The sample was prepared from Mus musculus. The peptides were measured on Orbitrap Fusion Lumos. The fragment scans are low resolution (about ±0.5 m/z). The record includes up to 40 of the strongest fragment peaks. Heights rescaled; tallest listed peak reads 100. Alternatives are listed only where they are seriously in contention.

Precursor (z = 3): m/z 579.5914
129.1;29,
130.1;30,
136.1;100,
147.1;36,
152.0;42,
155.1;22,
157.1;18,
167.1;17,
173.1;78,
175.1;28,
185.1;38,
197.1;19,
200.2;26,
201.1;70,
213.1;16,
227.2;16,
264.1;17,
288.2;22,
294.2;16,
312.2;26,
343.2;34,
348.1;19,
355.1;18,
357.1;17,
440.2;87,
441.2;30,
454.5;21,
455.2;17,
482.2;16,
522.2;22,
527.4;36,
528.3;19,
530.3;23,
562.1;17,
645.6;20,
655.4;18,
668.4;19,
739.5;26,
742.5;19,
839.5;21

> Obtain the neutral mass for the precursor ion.
In daltons, 1735.752, from (m/z − 1.00728) × 3.

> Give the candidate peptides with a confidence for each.
AELGMNDS(+79.97)PSQSPPVK [very high, 98%]

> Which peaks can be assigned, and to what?
440.2 (y_4) | 173.1 (a_2) | 201.1 (b_2) | 147.1 (y_1) | 527.4 (y_5) | 343.2 (y_3) | 441.2 (y_4 iso1) | 130.1 (y_1-NH3) | 129.1 (y_1-H2O) | 839.5 (y_8) | 742.5 (y_7) | 655.4 (y_6)

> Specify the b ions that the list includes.
b2.

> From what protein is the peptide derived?
Acetyl-coenzyme A synthetase, cytoplasmic (Acss2, Q9QXG4), residues 256 to 271.

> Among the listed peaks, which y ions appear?
y1, y3, y4, y5, y6, y7 and y8.

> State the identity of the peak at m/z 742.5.
Ion y_7 is the peak at m/z 742.5: the last 7 residues (SQSPPVK), charge 1+.